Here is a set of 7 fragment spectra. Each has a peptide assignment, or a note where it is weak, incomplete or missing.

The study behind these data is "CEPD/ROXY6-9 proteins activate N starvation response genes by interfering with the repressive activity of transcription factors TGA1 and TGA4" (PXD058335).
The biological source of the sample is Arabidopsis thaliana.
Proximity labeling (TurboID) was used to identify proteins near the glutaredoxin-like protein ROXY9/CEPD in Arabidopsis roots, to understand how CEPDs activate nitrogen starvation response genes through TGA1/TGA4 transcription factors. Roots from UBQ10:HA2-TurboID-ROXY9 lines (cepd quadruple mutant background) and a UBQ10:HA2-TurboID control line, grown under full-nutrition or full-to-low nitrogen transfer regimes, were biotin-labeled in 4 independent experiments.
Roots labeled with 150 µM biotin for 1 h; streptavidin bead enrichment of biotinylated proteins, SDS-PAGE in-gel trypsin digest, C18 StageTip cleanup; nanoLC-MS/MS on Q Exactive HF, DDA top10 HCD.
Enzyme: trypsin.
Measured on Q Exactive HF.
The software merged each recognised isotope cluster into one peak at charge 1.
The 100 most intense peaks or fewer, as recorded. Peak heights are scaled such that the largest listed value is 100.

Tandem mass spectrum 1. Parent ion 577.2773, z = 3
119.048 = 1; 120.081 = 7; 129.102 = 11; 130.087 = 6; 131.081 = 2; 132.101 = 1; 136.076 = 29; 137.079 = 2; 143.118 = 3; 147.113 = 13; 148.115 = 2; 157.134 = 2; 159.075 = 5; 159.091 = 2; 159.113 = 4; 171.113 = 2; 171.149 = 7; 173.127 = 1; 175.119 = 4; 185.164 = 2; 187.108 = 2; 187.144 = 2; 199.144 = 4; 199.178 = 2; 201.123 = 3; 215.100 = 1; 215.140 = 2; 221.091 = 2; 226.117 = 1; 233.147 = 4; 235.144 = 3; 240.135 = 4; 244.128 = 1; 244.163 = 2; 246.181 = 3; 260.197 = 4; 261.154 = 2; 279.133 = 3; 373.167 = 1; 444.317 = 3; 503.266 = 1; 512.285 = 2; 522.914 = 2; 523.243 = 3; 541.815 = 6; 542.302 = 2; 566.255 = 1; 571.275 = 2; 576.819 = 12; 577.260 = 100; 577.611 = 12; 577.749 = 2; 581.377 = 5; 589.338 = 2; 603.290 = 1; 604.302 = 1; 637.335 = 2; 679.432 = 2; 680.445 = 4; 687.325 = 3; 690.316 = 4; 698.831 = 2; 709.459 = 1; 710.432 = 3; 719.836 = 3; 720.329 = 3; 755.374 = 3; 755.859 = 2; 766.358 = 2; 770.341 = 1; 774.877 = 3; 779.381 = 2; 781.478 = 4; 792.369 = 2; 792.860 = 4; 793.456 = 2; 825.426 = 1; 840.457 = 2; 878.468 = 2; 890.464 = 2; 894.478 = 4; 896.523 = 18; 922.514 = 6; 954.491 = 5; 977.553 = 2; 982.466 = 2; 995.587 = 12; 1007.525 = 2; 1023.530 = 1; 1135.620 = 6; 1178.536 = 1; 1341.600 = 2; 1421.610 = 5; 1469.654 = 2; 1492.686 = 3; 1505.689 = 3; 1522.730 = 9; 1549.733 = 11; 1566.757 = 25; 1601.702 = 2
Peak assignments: no ion series assigned
Proposed sequence: none found

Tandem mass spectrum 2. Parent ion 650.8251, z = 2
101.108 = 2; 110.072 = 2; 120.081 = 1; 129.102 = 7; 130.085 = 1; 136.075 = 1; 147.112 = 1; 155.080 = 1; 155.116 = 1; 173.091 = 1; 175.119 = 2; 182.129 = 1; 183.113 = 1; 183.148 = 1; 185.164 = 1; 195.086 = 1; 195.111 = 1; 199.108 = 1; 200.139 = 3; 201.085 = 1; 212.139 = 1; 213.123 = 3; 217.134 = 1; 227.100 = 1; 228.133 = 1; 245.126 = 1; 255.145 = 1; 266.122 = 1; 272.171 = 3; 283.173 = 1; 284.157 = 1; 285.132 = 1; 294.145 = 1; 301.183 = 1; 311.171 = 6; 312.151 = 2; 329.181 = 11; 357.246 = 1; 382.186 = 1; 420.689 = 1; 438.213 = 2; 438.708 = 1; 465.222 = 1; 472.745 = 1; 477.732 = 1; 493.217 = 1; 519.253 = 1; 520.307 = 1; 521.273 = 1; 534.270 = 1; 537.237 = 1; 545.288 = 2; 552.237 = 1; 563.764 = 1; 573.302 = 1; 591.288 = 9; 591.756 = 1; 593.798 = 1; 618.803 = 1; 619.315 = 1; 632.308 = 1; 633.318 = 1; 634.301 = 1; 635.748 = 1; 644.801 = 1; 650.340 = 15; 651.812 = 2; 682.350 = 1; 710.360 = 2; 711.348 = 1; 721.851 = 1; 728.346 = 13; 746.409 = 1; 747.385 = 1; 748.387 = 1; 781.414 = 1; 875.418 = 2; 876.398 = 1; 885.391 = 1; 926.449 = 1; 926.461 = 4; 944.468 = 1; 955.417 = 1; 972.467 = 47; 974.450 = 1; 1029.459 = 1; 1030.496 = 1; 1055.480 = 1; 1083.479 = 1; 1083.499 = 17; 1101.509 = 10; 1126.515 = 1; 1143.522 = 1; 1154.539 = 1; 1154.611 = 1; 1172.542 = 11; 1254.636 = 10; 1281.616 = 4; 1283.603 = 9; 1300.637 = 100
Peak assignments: 101.108: a1, 110.072: immonium H, 120.081: immonium F, 173.091: int(AE-CO), 175.119: y1, 182.129: b2-H2O, 183.113: b2-NH3, 195.086: int(HG), 199.108: int(EP-CO), 200.139: b2, 201.085: int(AE), 217.134: int(PF-CO), 227.100: int(EP), 245.126: int(PF), 255.145: y2-NH3, 272.171: y2, 285.132: int(FH), 301.183: a3, 311.171: b3-H2O, 312.151: b3-NH3, 329.181: b3, 382.186: int(PFH), 438.213: y7^2+, 477.732: y8-H2O^2+, 534.270: y4, 563.764: b10^2+, 573.302: b5, 591.288: y5, 710.360: b6, 728.346: y6, 875.418: y7, 972.467: y8, 1083.499: y9-H2O, 1101.509: y9, 1154.539: y10-H2O, 1172.542: y10, 1300.637: p
Proposed sequence: KAEPFHGS(fo)FPR
How sure: probable, 85%

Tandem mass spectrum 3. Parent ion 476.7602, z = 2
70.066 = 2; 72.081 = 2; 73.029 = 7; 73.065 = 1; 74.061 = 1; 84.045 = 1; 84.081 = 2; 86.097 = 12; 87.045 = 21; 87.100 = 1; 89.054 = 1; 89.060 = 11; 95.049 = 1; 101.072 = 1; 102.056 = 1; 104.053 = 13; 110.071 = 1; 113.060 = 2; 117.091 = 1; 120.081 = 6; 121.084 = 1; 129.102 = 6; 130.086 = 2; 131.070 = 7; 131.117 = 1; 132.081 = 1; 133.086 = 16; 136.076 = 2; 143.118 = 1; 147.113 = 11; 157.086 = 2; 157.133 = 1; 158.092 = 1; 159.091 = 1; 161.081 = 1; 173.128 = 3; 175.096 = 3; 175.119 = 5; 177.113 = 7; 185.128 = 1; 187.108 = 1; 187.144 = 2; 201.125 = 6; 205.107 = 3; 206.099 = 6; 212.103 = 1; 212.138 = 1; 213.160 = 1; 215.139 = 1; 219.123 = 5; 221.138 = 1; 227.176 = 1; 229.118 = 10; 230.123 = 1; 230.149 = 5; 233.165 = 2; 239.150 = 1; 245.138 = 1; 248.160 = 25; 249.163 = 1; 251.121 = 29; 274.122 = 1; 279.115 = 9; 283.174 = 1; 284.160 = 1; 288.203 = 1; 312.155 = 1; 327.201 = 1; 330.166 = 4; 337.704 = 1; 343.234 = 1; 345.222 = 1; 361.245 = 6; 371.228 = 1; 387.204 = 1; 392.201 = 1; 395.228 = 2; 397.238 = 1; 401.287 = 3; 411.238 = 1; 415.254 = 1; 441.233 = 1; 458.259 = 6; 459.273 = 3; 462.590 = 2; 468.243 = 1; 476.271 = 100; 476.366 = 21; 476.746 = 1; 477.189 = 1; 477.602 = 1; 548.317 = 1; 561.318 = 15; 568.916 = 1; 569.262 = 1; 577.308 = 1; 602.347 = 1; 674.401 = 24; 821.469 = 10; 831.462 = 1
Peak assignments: 86.097: immonium L/I, 87.100: immonium L/I iso1, 104.053: immonium M, 120.081: immonium F, 121.084: immonium F iso1, 158.092: y1-NH3, 175.119: y1, 251.121: a2, 279.115: b2, 288.203: y2, 337.704: y5^2+, 387.204: int(LC(cam)I), 392.201: b3, 401.287: y3, 411.238: y6^2+, 468.243: p-NH3^2+, 561.318: y4, 674.401: y5, 821.469: y6
Proposed sequence: MFLC(cam)ILR
How sure: secure, 99%

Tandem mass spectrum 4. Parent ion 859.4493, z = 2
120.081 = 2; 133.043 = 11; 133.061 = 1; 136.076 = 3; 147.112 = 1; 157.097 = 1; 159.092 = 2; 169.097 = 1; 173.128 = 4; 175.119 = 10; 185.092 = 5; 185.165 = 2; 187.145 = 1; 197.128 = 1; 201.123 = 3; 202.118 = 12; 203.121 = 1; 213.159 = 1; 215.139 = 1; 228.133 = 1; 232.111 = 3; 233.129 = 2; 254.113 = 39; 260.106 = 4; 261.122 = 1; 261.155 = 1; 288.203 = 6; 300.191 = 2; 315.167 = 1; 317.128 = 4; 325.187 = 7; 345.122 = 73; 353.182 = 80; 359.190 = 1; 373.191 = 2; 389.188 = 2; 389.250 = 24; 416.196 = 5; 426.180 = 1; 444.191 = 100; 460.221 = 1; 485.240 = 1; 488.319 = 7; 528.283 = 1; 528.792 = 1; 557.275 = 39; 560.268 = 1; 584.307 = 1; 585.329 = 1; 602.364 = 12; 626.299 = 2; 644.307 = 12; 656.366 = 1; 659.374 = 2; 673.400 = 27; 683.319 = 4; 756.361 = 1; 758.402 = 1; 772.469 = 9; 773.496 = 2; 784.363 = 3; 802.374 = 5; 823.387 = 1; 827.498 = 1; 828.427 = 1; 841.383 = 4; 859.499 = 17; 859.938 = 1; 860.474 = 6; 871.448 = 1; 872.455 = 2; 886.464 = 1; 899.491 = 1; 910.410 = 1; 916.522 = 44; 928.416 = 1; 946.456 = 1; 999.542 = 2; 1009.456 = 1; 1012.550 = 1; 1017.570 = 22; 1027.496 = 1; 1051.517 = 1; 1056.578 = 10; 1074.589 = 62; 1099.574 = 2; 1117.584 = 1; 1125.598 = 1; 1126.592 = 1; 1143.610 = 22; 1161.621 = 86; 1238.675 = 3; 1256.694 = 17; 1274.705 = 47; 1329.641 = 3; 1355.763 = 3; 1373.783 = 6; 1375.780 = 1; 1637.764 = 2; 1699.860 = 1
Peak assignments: 133.043: immonium C(cam), 157.097: a2, 173.128: int(LS-CO), 175.119: y1, 185.092: b2, 185.165: int(VL-CO), 187.145: int(TL-CO), 197.128: int(TL-H2O), 201.123: int(LS), 213.159: int(VL), 215.139: int(TL), 232.111: int(VC(cam)-CO), 260.106: int(VC(cam)), 288.203: y2, 300.191: int(VLS), 315.167: int(NVT), 317.128: a3, 345.122: b3, 359.190: int(LSGT), 373.191: int(C(cam)VL), 389.250: y3, 416.196: a4, 426.180: b4-H2O, 444.191: b4, 460.221: int(C(cam)VLS), 488.319: y4, 528.792: y11-H2O^2+, 557.275: b5, 585.329: y5-NH3, 602.364: y5, 626.299: b6-H2O, 644.307: b6, 656.366: y6-NH3, 673.400: y6, 683.319: b7-H2O, 758.402: y15-H2O^2+, 772.469: y7, 784.363: b8-H2O, 802.374: b8, 841.383: b9-H2O, 899.491: y9-NH3, 916.522: y9, 928.416: b10-H2O, 1017.570: y10, 1027.496: b11-H2O, 1056.578: y11-H2O, 1074.589: y11, 1143.610: y12-H2O, 1161.621: y12, 1256.694: y13-H2O, 1274.705: y13, 1329.641: b14, 1355.763: y14-H2O, 1373.783: y14
Proposed sequence: (fo)-GVC(cam)VLSGTGSVANVTLR
How sure: probable, 90%

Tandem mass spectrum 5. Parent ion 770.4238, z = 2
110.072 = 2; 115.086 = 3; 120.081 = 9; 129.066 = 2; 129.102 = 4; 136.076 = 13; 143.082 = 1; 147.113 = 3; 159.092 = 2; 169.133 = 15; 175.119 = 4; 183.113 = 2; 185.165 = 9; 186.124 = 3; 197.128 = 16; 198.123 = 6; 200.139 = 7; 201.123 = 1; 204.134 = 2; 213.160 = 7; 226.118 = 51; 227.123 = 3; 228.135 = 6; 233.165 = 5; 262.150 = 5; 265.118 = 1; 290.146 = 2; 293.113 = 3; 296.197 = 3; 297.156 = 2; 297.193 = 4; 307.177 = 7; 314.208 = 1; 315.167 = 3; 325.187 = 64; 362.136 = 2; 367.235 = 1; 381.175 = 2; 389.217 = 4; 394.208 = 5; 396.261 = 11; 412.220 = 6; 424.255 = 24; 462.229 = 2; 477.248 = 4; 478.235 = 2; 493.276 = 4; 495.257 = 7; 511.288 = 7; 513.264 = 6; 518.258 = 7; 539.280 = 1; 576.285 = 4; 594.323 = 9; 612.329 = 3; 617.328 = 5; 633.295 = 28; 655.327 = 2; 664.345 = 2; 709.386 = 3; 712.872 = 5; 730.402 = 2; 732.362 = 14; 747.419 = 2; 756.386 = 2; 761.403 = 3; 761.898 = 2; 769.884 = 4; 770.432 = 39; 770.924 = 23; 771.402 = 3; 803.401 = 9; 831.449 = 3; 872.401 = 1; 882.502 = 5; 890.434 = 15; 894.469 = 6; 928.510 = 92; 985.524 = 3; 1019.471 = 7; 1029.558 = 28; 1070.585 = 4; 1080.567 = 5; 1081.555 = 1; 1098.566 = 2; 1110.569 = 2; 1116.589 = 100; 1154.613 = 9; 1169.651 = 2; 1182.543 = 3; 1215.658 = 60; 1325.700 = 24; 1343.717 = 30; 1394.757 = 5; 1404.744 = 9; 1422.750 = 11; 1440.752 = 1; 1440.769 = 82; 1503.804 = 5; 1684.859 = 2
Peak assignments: 169.133: a2, 175.119: y1, 185.165: int(LV-CO), 197.128: b2, 198.123: int(PQ-CO), 200.139: int(QV-CO), 213.160: int(LV), 226.118: int(PQ), 227.123: int(PQ) iso1, 228.135: int(QV), 290.146: y2, 296.197: int(TLV-H2O), 297.156: int(QVS-H2O), 297.193: a3, 307.177: b3-H2O, 314.208: int(TLV), 315.167: int(QVS), 325.187: b3, 389.217: y3, 396.261: a4, 412.220: int(PQVS), 424.255: b4, 493.276: b5-H2O, 511.288: b5, 513.264: int(PQVST), 518.258: y4, 594.323: b6-H2O, 612.329: b6, 617.328: y5, 709.386: b7, 831.449: y7, 928.510: y8, 1029.558: y9, 1116.589: y10, 1215.658: y11, 1325.700: y12-H2O, 1343.717: y12, 1422.750: y13-H2O, 1440.769: y13
Proposed sequence: VPQVSTPTLVEVS(fo)R
How sure: probable, 85%

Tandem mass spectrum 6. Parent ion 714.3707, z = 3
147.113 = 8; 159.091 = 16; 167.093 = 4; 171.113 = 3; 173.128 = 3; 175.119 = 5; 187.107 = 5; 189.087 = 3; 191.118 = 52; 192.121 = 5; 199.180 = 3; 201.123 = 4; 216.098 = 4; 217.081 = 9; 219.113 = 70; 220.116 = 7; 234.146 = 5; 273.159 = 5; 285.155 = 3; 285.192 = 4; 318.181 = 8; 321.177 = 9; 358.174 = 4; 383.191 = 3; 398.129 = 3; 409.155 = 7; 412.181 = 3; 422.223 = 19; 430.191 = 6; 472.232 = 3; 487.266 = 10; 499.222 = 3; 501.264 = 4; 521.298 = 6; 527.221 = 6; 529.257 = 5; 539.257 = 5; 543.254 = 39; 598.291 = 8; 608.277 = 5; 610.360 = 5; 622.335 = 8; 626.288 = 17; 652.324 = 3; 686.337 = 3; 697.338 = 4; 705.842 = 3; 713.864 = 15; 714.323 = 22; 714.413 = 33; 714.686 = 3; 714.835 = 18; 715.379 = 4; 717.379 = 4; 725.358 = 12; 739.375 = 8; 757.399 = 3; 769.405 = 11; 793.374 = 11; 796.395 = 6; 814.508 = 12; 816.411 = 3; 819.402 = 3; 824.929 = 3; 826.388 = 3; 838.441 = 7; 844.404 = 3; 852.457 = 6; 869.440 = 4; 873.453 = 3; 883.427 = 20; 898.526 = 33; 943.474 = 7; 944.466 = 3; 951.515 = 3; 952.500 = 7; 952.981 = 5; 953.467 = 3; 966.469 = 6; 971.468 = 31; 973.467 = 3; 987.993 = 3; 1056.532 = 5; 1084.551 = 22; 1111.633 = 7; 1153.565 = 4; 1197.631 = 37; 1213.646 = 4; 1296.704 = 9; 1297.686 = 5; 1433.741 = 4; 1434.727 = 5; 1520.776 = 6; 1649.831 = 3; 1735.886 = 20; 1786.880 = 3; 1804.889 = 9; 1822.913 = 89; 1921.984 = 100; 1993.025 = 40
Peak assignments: 147.113: y1, 171.113: int(AV), 173.128: int(LS-CO), 187.107: int(VS), 189.087: int(TS), 191.118: a2, 192.121: a2 iso1, 201.123: int(LS), 216.098: int(SQ), 219.113: b2, 220.116: b2 iso1, 234.146: y2, 318.181: b3, 321.177: y3, 422.223: y4, 472.232: b9^2+, 521.298: y5, 622.335: y6, 686.337: b13^2+, 717.379: y13^2+, 769.405: y7, 816.411: y15-NH3^2+, 824.929: y15^2+, 826.388: b8-H2O, 844.404: b8, 943.474: b9, 952.500: y18-H2O^2+, 952.981: y18-NH3^2+, 953.467: y9-H2O, 971.468: y9, 987.993: y19-H2O^2+, 1056.532: b10, 1084.551: y10, 1197.631: y11, 1296.704: y12, 1433.741: y13, 1520.776: y14, 1735.886: y16, 1804.889: y17-H2O, 1822.913: y17, 1921.984: y18, 1993.025: y19
Proposed sequence: FAVSSQSHVLLSDFTVTSSK isolated at M+1
How sure: secure, 99%

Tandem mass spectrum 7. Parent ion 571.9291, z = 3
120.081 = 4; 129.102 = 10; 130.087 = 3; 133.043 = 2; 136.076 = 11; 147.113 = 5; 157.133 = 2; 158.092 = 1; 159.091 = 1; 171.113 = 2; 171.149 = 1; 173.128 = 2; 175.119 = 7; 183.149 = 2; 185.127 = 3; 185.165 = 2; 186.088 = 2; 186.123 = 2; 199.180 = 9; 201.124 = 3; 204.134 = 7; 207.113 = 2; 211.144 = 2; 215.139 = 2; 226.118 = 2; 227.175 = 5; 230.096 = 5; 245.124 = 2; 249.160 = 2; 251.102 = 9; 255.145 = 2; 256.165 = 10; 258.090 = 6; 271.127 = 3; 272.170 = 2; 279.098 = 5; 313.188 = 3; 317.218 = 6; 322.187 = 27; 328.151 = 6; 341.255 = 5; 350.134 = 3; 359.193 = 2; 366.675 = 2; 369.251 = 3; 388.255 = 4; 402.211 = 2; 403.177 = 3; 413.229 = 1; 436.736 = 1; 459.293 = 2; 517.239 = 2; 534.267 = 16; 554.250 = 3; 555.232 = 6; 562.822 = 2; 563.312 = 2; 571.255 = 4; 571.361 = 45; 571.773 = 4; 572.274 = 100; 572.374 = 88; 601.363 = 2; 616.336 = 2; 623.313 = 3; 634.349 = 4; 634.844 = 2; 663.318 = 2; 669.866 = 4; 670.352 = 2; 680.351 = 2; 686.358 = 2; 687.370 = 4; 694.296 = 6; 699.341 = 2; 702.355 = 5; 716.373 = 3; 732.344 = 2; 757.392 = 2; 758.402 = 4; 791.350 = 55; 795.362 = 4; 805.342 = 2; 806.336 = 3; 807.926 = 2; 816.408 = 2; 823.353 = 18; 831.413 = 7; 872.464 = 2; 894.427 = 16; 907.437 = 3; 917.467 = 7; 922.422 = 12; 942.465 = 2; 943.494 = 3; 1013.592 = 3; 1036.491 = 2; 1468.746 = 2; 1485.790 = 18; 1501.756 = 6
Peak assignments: 120.081: immonium F, 133.043: immonium C(cam), 136.076: immonium Y, 158.092: y1-NH3, 175.119: y1, 322.187: y2, 403.177: b6-H2O^2+, 413.229: b3, 517.239: y4-NH3, 534.267: y4, 663.318: b5, 694.296: y5, 791.350: y6, 795.362: a6, 805.342: b6-H2O, 823.353: b6, 894.427: a7, 922.422: b7
Proposed sequence: KFHYSC(cam)VPC(cam)PDFR isolated at M+1
How sure: secure, 99%